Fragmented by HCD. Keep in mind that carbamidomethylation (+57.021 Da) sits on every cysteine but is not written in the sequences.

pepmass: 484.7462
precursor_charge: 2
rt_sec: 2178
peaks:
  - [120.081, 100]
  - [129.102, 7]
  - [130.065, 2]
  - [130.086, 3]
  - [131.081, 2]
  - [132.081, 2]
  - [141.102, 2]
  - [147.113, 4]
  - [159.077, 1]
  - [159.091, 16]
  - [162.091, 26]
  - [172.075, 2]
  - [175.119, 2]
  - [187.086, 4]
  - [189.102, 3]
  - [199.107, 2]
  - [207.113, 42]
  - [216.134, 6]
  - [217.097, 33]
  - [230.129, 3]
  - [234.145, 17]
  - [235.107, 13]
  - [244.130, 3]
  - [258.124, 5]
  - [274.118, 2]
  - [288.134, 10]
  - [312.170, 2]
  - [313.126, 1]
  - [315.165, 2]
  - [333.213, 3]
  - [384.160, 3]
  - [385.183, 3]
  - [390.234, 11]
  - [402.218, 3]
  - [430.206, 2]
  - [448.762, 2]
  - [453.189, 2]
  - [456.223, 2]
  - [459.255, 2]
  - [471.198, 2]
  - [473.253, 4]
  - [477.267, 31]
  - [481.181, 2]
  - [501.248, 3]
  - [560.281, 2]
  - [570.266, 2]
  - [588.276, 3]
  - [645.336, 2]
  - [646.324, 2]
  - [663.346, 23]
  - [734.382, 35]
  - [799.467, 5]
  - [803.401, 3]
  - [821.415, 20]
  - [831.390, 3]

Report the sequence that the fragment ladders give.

The neutral mass is 967.478 Da for the 2+ precursor at m/z 484.7462.

Series: y; read from: C-terminus; start: water plus a proton (19.018):
y1 147.113: +128.095 = K
y2 234.145: +87.032 = S
y3 333.213: +99.068 = V
y4 390.234: +57.021 = G
y5 477.267: +87.033 = S
y6 663.346: +186.079 = W
y7 734.382: +71.036 = A
y8 821.415: +87.033 = S
Remainder from the last y ion to MH+: 147.07 = F

Answer: the peptide is FSAWSGVSK, with calculated mass 967.476 Da.

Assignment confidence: near certain, 99%
Fragment assignments: 147.11 (y1) | 234.15 (y2) | 333.21 (y3) | 390.23 (y4) | 477.27 (y5) | 663.35 (y6) | 734.38 (y7) | 821.42 (y8) | 235.11 (b2) | 129.10 (y1-H2O) | 130.09 (y1-NH3) | 216.13 (y2-H2O) | 459.26 (y5-H2O) | 230.13 (y5-H2O²⁺) | 645.34 (y6-H2O) | 646.32 (y6-NH3) | 803.40 (y8-H2O) | 217.10 (b2-H2O) | 288.13 (b3-H2O) | 207.11 (a2) | 131.08 (internal SA-CO) | 159.08 (internal SA) | 244.13 (internal SGV) | 258.12 (internal AW) | 274.12 (internal WS) | 430.21 (internal WSGV) | 120.08 (Imm-F) | 159.09 (Imm-W)